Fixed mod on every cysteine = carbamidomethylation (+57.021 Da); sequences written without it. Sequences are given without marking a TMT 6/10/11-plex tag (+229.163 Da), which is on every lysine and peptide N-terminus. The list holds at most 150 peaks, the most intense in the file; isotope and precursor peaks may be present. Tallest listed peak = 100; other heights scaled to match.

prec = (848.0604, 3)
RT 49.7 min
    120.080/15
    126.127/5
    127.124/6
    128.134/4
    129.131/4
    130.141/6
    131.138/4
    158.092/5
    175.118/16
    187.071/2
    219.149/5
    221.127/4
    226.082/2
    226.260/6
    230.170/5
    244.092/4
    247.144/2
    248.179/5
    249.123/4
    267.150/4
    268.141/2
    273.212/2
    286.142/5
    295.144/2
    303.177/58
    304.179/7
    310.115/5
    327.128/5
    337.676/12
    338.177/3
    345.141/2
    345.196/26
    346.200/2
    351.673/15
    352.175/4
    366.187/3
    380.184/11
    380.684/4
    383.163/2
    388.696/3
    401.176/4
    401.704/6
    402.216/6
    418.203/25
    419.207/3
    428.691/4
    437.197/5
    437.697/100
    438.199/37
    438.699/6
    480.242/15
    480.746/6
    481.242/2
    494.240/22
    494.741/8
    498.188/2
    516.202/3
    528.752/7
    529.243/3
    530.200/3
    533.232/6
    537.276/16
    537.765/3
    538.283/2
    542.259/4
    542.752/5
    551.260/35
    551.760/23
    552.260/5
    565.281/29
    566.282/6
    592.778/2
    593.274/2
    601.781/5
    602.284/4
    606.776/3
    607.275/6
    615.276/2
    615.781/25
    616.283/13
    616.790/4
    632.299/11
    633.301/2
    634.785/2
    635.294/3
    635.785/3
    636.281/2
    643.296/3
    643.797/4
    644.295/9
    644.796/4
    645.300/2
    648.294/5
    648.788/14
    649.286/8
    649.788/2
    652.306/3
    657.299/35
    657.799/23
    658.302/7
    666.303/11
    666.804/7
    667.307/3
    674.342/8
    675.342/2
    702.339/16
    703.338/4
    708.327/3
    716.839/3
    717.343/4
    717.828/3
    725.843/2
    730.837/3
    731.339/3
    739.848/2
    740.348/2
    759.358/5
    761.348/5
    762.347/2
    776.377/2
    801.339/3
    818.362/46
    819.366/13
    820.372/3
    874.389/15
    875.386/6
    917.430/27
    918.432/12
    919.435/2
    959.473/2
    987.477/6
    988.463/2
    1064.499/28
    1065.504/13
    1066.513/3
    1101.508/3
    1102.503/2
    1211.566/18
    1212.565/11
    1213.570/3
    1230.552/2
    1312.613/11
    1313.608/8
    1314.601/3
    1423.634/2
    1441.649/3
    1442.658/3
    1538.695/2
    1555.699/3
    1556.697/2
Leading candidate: N(deam)GYHGDLNETFFVGEVDDGAR
Certainty: 99%
PTMs: deamidation on N1 | Elemental formula: C108[13C]4H161N28[15N]O39 | Calculated mass: 2541.1611 Da | Backbone bonds with an ion: 19 of 20 | Protein match: Methionine aminopeptidase 1 (METAP1, P53582) | Taxon: Homo sapiens | Observed mass: 2541.159 Da
Peak annotations: 120.080 immonium F, 126.127 tag reporter, 127.124 tag reporter, 128.134 tag reporter, 129.131 tag reporter, 130.141 tag reporter, 131.138 tag reporter, 158.092 y1-NH3+, 175.118 y1+, 187.071 int(GE), 219.149 int(FV-CO), 221.127 int(TF-CO), 226.082 int(NE-H2O), 230.170 tag ion, 244.092 int(NE), 247.144 int(FV), 249.123 int(TF), 267.150 int(FF-CO), 286.142 int(GDL), 295.144 int(FF), 303.177 y3+, 304.179 y3+ 13C, 310.115 int(HGD), 327.128 int(NET-H2O), 345.141 int(NET), 345.196 b1+, 346.200 b1+ 13C, 351.673 b4++, 352.175 b4++ 13C, 380.184 b5++, 380.684 b5++ 13C, 401.176 y4-NH3+, 402.216 b2+, 418.203 y4+, 419.207 y4+ 13C, 428.691 b6-H2O++, 437.697 b6++, 438.199 b6++ 13C, 438.699 b6++ 13C2, 494.240 b7++, 494.741 b7++ 13C, 516.202 y5-NH3+, 533.232 y5+, 542.259 b8-H2O++, 542.752 b8-NH3++, 551.260 b8++, 551.760 b8++ 13C, 552.260 b8++ 13C2, 565.281 b3+, 566.282 b3+ 13C, 606.776 b9-H2O++, 607.275 b9-NH3++, 615.276 y6-NH3+, 615.781 b9++, 616.283 b9++ 13C, 616.790 b9++ 13C2, 632.299 y6+, 633.301 y6+ 13C, 648.294 y12-NH3++, 657.299 b10-H2O++, 657.799 b10-H2O++ 13C, 658.302 b10-H2O++ 13C2, 666.303 b10++, 666.804 b10++ 13C, 667.307 b10++ 13C2, 674.342 a4+, 675.342 a4+ 13C, 702.339 b4+, 703.338 b4+ 13C, 730.837 b11-H2O++, 731.339 b11-H2O++ 13C, 759.358 b5+, 761.348 y7+, 762.347 y7+ 13C, 801.339 y8-NH3+, 818.362 y8+, 819.366 y8+ 13C, 820.372 y8+ 13C2, 874.389 b6+, 875.386 b6+ 13C, 917.430 y9+, 918.432 y9+ 13C, 919.435 y9+ 13C2, 959.473 a7+, 987.477 b7+, 1064.499 y10+, 1065.504 y10+ 13C, 1066.513 y10+ 13C2, 1101.508 b8+, 1102.503 b8+ 13C, 1211.566 y11+, 1212.565 y11+ 13C, 1213.570 y11+ 13C2, 1230.552 b9+, 1312.613 y12+, 1313.608 y12+ 13C, 1314.601 y12+ 13C2, 1423.634 y13-H2O+, 1441.649 y13+, 1442.658 y13+ 13C, 1555.699 y14+, 1556.697 y14+ 13C

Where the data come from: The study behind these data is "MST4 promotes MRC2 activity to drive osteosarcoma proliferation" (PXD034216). The sample analysed here came from Homo sapiens. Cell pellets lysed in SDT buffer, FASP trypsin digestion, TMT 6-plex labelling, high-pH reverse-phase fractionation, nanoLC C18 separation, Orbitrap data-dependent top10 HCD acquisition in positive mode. Sample details: strain: SaOS-2; material: osteosarcoma cells; tmt mix: MST4 overexpression and empty vector control, three replicates each. Protease used: trypsin. Acquired on Orbitrap Fusion with HCD.